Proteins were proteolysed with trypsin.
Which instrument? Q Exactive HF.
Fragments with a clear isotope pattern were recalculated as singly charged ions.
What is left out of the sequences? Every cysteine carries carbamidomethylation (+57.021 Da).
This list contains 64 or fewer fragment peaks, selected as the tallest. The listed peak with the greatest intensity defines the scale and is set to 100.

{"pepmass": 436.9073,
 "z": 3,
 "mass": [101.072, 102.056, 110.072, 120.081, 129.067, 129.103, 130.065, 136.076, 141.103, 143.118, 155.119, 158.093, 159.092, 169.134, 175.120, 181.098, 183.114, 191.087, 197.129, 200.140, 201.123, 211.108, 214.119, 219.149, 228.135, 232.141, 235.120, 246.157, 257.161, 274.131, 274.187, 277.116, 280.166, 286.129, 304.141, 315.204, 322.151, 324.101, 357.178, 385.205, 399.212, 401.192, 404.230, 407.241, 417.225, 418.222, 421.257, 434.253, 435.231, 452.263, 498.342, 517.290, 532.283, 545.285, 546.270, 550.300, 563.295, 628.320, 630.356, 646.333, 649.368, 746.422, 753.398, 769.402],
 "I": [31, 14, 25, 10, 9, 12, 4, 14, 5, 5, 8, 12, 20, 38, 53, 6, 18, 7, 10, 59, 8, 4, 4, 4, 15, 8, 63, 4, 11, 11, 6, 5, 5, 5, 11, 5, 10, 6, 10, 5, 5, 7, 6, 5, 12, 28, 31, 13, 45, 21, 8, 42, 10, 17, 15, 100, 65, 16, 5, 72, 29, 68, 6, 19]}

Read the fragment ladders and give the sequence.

Precursor neutral mass is 1307.700 Da (m/z 436.9073, charge state 3+).

y series from the C-terminal end, starting value H2O + H+ (19.018):
y1 175.120: +156.102 = R
y2 274.187: +99.067 = V
y3 421.257: +147.070 = F
y4 550.300: +129.043 = E
y5 649.368: +99.068 = V
y6 746.422: +97.054 = P
Beyond the last y ion, up to the whole peptide (MH+): 562.29 = a gap (residues unknown)

The b ions, taken from the N-terminus, build up from a proton (1.007):
b2 235.120: +234.113 = a gap that may be A + Y, or F + S, or H + P (this step gives no order)
b3 322.151: +87.031 = S
b5 563.295: +241.144 = a gap that may be L/I + Q (this step gives no order)

These singly charged ions give only part of the sequence: [gap 234.113]S[gap 241.144]PVEFVR.

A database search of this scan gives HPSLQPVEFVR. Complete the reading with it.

234.113 = HP (calculated 234.112)
241.144 = LQ (calculated 241.143)
Peptide mass: 1307.699 Da (calculated).

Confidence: 99%
Interpreted peaks: 101.07 (Q immonium) | 102.06 (E immonium) | 110.07 (H immonium) | 120.08 (F immonium) | 158.09 (y1-17) | 169.13 (internal PV-28) | 175.12 (y1) | 183.11 (internal SL-18) | 197.13 (internal PV) | 201.12 (internal SL) | 235.12 (b2) | 257.16 (y2-17) | 274.19 (y2) | 277.12 (internal EF) | 304.14 (b3-18) | 322.15 (b3) | 404.23 (y3-17) | 417.23 (b4-18) | 421.26 (y3) | 545.29 (b5-18) | 546.27 (b5-17) | 550.30 (y4) | 563.30 (b5) | 649.37 (y5) | 746.42 (y6)